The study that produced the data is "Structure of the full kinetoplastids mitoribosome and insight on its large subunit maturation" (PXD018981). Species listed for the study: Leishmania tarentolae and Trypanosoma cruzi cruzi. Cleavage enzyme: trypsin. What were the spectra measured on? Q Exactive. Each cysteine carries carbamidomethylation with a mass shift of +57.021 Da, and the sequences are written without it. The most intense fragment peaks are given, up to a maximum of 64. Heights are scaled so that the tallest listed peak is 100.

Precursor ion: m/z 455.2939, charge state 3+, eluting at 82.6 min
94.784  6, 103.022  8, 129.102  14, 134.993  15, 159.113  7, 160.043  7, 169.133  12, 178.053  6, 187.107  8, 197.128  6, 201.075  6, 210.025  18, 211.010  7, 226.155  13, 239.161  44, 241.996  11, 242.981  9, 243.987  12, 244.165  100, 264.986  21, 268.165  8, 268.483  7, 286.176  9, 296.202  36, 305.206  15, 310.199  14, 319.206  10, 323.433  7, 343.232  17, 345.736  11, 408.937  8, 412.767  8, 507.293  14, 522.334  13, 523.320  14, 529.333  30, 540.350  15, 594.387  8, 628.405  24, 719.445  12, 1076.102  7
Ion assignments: 244.165 -> y2, 529.333 -> y5, 628.405 -> y6, 343.232 -> y3, 540.350 -> b5, 523.320 -> b5-NH3, 129.102 -> y1-H2O, 310.199 -> b6-H2O(2+), 226.155 -> y2-H2O, 522.334 -> b5-H2O, 719.445 -> b7-NH3, 169.133 -> internal-PV-CO, 319.206 -> b6(2+), 286.176 -> internal-VVS, 187.107 -> internal-VS, 268.165 -> internal-VVS-H2O, 412.767 -> y8(2+), 159.113 -> internal-VS-CO, 197.128 -> internal-PV
Sequence: QVKALPVVSVVPK [0.99]
Calculated monoisotopic mass: 1362.8599 Da
Mass error: -0.0 ppm
Intensity explained: 54%
Bond coverage: 6 of 12
Neutral mass: 1362.860 Da
Order not fixed by the main ion series: Q1-L5, S9-V10, P12-K13